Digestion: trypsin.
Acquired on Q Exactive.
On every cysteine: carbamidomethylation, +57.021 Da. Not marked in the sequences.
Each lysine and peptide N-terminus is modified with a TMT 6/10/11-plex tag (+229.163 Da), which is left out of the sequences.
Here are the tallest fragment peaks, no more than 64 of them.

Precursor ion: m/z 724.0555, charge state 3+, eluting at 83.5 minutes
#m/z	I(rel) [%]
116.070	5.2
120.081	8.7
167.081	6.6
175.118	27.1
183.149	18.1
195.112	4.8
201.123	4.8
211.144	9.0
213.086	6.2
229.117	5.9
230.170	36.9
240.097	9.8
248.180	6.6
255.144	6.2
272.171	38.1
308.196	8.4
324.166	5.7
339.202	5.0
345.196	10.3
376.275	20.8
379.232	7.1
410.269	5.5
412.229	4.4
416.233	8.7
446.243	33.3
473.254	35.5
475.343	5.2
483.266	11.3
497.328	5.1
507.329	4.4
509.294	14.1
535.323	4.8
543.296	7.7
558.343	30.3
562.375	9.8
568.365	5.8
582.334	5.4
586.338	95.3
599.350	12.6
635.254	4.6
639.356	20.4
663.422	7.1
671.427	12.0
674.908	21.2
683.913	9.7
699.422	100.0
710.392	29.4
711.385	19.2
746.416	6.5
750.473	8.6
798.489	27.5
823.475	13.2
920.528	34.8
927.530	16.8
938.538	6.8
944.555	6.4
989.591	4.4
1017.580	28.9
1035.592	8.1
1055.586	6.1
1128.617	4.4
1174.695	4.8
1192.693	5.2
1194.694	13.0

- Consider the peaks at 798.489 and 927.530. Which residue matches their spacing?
  Gap: 129.041 | Match: glutamate (E) | Residue mass: 129.043

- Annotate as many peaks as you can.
  175.118 [y1], 272.171 [y2], 345.196 [b1], 416.233 [b2], 473.254 [b3], 586.338 [b4], 699.422 [b5], 798.489 [b6], 927.530 [b7], 1055.586 [b8], 255.144 [y2-NH3], 412.229 [y4-H3PO4], 483.266 [y5-H3PO4], 582.334 [y6-H3PO4], 639.356 [y7-H3PO4], 710.392 [y8-H3PO4], 823.475 [y9-H3PO4], 920.528 [y10-H3PO4], 1017.580 [y11-H3PO4], 509.294 [y11-H3PO4 2+], 558.343 [a4], 671.427 [a5], 183.149 [int(PL-CO)], 195.112 [int(PP)], 201.123 [int(VE-CO)], 211.144 [int(PL)], 229.117 [int(VE)], 308.196 [int(PPL)], 339.202 [int(PLAG)], 379.232 [int(PPLA)], 535.323 [int(PPLAGV)], 230.170 [tag ion]

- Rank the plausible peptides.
  DAGLLVEQPPLAGVAAS[Phospho]PR
Match probability: 0.99

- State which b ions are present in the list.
  b1, b2, b3, b4, b5, b6, b7 and b8.

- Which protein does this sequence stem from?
  Nuclear factor of activated T-cells, cytoplasmic 2 (NFATC2, Q13469), residues 132 to 150.

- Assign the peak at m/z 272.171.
  m/z 272.171 is identified as y2, representing the last 2 residues (PR), charge 1+.

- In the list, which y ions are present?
  y1 and y2.